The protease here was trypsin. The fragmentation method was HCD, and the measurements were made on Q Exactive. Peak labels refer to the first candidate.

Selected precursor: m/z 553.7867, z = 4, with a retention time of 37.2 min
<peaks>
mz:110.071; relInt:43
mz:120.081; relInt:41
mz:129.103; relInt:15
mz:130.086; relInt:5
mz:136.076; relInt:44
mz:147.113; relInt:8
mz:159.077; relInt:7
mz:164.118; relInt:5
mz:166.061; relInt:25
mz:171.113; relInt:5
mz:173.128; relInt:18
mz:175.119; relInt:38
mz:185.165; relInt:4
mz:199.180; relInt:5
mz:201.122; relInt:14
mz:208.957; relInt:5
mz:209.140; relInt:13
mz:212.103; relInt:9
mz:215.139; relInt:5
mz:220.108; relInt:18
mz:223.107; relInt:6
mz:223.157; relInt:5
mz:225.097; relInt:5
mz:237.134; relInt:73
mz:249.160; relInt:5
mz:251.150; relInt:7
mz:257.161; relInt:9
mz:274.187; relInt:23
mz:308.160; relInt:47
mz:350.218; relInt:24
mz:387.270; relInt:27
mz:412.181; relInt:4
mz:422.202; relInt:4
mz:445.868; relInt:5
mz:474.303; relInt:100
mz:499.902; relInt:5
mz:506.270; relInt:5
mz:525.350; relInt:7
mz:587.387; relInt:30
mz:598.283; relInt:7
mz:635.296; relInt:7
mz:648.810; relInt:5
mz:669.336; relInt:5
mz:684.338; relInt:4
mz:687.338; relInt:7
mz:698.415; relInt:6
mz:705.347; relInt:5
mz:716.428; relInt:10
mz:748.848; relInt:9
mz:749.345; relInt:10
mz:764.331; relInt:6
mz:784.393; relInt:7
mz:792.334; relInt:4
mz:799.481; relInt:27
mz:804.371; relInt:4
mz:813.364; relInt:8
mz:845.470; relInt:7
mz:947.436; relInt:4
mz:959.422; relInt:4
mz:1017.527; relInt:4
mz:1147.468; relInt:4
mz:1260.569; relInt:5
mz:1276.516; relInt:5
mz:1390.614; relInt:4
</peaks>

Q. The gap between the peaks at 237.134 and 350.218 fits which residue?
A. The separation is 113.084, consistent with leucine or isoleucine (L/I) at residue mass 113.084.

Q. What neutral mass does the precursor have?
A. From (m/z − 1.00728) × 4 we get 2211.118 Da.

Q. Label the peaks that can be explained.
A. y1 = 175.119; y2 = 274.187; y3 = 387.270; y4 = 474.303; y5 = 587.387; y6 = 716.428; y7 = 845.470; b2 = 237.134; b3 = 350.218; b6 = 687.338; b10(2+) = 598.283; b11(2+) = 648.810; b13(2+) = 748.848; b14(2+) = 813.364; y2-NH3 = 257.161; y6-H2O = 698.415; b5-H2O = 506.270; b6-H2O = 669.336; b14-H2O(2+) = 804.371; a2 = 209.140; internal-LS-CO = 173.128; internal-LS = 201.122; internal-HL-CO = 223.157; internal-SH = 225.097; internal-HL = 251.150; immonium H = 110.071; immonium F = 120.081; immonium Y = 136.076; b13(2+) 13C = 749.345

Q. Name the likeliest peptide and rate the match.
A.
1. VHLSSYFSHHTAEELSLVR (99%)

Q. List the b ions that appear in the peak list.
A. b2, b3, b6, b10, b11, b13 and b14.

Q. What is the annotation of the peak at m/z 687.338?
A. The m/z 687.338 peak is b6, meaning the first 6 residues (VHLSSY), charge 1+.

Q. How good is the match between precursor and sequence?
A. The m/z should be 553.7841 in theory, so the error is +4.7 ppm.